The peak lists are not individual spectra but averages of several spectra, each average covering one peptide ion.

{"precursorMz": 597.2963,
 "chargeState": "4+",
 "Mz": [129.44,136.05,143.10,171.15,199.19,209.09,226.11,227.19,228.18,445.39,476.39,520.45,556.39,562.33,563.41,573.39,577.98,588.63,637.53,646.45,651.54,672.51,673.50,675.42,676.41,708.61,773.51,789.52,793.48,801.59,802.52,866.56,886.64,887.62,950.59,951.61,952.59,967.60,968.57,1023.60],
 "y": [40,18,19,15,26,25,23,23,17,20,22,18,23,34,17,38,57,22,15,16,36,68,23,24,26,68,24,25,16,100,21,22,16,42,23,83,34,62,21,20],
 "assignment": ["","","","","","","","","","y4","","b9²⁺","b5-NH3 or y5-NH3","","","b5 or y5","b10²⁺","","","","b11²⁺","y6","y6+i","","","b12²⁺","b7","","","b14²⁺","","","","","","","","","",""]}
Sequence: RDATEVTHEDFNEGIVQVQAK
How sure: high, 90%
Mods: none; Elemental formula: C101H160N30O37; Share of listed intensity explained: 38%; Bonds covered: 8 of 20

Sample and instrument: Sample species: Zea mays. Fragmentation | HCD. The fragment scans are low resolution (about ±0.5 m/z).